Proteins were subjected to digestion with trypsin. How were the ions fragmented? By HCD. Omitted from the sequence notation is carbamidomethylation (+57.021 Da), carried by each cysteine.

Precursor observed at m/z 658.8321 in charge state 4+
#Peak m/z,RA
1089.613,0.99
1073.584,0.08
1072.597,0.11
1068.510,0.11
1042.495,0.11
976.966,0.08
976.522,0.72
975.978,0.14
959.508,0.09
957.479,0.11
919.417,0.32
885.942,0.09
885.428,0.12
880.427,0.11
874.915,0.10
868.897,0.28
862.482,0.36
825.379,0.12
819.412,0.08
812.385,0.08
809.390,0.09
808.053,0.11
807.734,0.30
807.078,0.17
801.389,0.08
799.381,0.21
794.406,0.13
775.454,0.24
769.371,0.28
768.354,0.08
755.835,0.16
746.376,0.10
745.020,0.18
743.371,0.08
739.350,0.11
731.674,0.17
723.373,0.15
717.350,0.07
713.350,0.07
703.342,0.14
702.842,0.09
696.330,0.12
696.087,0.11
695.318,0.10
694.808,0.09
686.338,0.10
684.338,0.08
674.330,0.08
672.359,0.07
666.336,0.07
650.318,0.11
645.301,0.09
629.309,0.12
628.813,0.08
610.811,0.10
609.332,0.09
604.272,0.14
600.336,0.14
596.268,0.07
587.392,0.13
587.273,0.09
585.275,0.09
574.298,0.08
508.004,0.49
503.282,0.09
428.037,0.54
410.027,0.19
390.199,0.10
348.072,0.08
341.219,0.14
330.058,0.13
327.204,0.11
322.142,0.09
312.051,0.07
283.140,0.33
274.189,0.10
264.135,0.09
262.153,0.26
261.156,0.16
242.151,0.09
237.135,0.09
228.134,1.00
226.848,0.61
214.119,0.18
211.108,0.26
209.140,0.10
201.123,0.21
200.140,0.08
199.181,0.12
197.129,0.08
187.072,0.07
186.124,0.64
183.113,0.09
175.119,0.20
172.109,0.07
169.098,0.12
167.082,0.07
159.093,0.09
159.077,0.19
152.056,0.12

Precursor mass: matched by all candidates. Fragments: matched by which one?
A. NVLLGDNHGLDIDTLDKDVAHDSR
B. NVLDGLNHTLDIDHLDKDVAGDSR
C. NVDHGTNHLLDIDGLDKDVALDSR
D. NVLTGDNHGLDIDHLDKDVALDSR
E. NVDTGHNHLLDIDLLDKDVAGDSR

A = NVLLGDNHGLDIDTLDKDVAHDSR.

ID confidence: very high, 99%
Peak assignments: y1 +R 175.12; y2 +S 262.15; y5 +AHD 585.28; y6 +V 684.34; y7 +D 799.38; y9 +DK 1042.50; y11²⁺ +TL 628.81; y12²⁺ +D 686.34; y16²⁺ 885.43; y18³⁺ +NH 674.33; y19²⁺ +D 1068.51; y20³⁺ +G 731.67; y21³⁺ +L 769.37; y22³⁺ +L 807.08; b2 +NV 214.12; b3 +L 327.20; b18³⁺ 650.32; y6-H2O 666.34; a2 186.12